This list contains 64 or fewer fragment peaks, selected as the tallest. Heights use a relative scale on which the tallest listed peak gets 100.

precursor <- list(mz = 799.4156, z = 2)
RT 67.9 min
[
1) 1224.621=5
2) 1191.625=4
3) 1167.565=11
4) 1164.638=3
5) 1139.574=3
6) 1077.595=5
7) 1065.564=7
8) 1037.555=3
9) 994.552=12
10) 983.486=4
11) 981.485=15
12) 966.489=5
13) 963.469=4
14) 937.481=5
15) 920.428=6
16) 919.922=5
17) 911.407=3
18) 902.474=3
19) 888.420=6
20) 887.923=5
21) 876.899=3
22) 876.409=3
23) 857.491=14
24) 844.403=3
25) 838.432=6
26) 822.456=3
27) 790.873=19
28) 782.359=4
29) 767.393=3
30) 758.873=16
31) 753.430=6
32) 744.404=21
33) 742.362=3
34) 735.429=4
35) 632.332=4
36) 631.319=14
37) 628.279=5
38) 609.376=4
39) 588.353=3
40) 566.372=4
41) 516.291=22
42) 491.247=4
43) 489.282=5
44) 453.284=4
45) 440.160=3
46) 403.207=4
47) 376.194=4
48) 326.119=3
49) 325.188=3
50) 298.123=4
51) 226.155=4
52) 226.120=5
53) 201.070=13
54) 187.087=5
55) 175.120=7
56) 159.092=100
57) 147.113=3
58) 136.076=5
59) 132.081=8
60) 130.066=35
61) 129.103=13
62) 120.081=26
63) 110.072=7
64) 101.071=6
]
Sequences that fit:
  GAFGTVVQAYLTQDK, probability 0.90
Mods: none | Error: +1.2 ppm | Cleavages seen: 7 of 14 | Source protein: Protein kinase MCK1 (MCK1, P21965) | Measured neutral mass: 1596.817 Da
Ions assigned:
[
1) 1224.621=5 [unassigned]
2) 1191.625=4 [b12-NH3]
3) 1167.565=11 [unassigned]
4) 1164.638=3 [y10]
5) 1139.574=3 [unassigned]
6) 1077.595=5 [unassigned]
7) 1065.564=7 [y9]
8) 1037.555=3 [unassigned]
9) 994.552=12 [unassigned]
10) 983.486=4 [unassigned]
11) 981.485=15 [unassigned]
12) 966.489=5 [y8]
13) 963.469=4 [unassigned]
14) 937.481=5 [unassigned]
15) 920.428=6 [unassigned]
16) 919.922=5 [unassigned]
17) 911.407=3 [unassigned]
18) 902.474=3 [unassigned]
19) 888.420=6 [unassigned]
20) 887.923=5 [unassigned]
21) 876.899=3 [unassigned]
22) 876.409=3 [unassigned]
23) 857.491=14 [unassigned]
24) 844.403=3 [unassigned]
25) 838.432=6 [y7]
26) 822.456=3 [unassigned]
27) 790.873=19 [unassigned]
28) 782.359=4 [unassigned]
29) 767.393=3 [y6]
30) 758.873=16 [unassigned]
31) 753.430=6 [unassigned]
32) 744.404=21 [unassigned]
33) 742.362=3 [unassigned]
34) 735.429=4 [unassigned]
35) 632.332=4 [b7]
36) 631.319=14 [unassigned]
37) 628.279=5 [unassigned]
38) 609.376=4 [unassigned]
39) 588.353=3 [unassigned]
40) 566.372=4 [unassigned]
41) 516.291=22 [unassigned]
42) 491.247=4 [y4]
43) 489.282=5 [unassigned]
44) 453.284=4 [unassigned]
45) 440.160=3 [unassigned]
46) 403.207=4 [unassigned]
47) 376.194=4 [unassigned]
48) 326.119=3 [unassigned]
49) 325.188=3 [unassigned]
50) 298.123=4 [unassigned]
51) 226.155=4 [unassigned]
52) 226.120=5 [unassigned]
53) 201.070=13 [unassigned]
54) 187.087=5 [unassigned]
55) 175.120=7 [unassigned]
56) 159.092=100 [unassigned]
57) 147.113=3 [y1]
58) 136.076=5 [Y immonium]
59) 132.081=8 [unassigned]
60) 130.066=35 [unassigned]
61) 129.103=13 [y1-H2O]
62) 120.081=26 [F immonium]
63) 110.072=7 [unassigned]
64) 101.071=6 [a2]
]

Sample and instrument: The sample was obtained from Saccharomyces cerevisiae. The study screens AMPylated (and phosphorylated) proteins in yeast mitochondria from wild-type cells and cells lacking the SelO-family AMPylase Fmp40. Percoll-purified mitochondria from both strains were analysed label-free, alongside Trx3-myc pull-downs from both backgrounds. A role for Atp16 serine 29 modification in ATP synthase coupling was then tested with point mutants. Conditions of this sample: material: mitochondria; method: Orbitrap Exploris 480, DDA positive mode. Proteolysis: trypsin.